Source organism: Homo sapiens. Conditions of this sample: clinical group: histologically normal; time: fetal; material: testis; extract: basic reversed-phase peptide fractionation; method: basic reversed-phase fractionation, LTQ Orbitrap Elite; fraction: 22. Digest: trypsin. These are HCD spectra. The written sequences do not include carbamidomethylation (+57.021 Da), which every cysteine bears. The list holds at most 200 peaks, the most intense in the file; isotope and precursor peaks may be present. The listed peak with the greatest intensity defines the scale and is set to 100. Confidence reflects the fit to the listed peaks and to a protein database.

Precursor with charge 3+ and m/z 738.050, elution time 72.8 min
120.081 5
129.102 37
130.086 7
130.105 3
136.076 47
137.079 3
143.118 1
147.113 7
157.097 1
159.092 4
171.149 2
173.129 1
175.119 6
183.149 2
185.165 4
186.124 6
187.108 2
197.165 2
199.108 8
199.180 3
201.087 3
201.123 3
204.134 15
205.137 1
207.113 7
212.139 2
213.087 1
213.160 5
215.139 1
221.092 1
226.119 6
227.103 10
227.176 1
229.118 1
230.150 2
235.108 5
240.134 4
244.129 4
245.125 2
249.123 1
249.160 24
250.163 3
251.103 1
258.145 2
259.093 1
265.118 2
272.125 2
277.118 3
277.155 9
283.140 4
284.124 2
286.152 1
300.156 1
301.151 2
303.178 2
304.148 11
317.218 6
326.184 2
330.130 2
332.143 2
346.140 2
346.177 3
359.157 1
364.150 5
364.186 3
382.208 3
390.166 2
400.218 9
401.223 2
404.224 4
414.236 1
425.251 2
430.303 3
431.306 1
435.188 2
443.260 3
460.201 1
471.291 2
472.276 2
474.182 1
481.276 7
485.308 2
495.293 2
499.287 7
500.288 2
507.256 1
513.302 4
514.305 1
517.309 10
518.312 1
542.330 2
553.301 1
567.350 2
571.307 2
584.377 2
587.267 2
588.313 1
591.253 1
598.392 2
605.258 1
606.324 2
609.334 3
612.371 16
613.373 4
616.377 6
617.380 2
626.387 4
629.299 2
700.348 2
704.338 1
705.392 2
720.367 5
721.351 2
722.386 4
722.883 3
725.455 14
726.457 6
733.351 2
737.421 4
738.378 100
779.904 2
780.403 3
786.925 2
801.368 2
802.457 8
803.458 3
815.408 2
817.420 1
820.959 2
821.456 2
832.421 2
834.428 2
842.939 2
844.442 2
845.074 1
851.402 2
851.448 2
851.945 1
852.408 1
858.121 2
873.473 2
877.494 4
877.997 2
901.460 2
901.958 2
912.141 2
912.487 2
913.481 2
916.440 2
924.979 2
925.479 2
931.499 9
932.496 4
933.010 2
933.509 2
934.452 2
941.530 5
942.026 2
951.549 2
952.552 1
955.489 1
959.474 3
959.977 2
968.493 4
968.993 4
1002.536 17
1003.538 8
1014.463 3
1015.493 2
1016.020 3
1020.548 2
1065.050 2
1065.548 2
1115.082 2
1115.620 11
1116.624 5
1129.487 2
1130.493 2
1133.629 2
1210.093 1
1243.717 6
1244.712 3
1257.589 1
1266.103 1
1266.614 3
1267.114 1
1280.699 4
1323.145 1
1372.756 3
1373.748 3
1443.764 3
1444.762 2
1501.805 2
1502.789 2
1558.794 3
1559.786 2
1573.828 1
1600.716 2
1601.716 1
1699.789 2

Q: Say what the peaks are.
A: 175.12 is y1 | 303.18 is y2 | 404.22 is y3 | 517.31 is y4 | 616.38 is y5 | 802.46 is y6 | 931.50 is y7 | 1002.54 is y8 | 1115.62 is y9 | 1243.72 is y10 | 1372.76 is y11 | 1501.81 is y12 | 786.93 is y13(2+) | 851.45 is y14(2+) | 924.98 is y15(2+) | 968.49 is y16(2+) | 277.16 is b2 | 364.19 is b3 | 955.49 is b16(2+) | 286.15 is y2-NH3 | 346.18 is b3-H2O | 249.16 is a2 | 330.13 is internal EAE | 346.14 is internal SFE-H2O | 364.15 is internal SFE | 435.19 is internal SFEA | 500.29 is internal WVLT | 120.08 is immonium F | 136.08 is immonium Y | 159.09 is immonium W | 137.08 is immonium Y M+1 | 250.16 is a2 M+1 | 518.31 is y4 M+1 | 617.38 is y5 M+1 | 803.46 is y6 M+1 | 851.95 is y14(2+) M+1 | 925.48 is y15(2+) M+1 | 932.50 is y7 M+1 | 968.99 is y16(2+) M+1 | 1003.54 is y8 M+1 | 1116.62 is y9 M+1 | 1244.71 is y10 M+1 | 1373.75 is y11 M+1

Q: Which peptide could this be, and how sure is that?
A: YLSFEAEEKLAEWVLTQR
Match probability: 99%
Next best: nothing close

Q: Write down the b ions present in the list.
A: b2, b3 and b16.

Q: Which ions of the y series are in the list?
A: y1, y2, y3, y4, y5, y6, y7, y8, y9, y10, y11, y12, y13, y14, y15 and y16.

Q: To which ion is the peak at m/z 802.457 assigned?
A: For m/z 802.457, the assignment is y6: the last 6 residues (WVLTQR), charge 1+.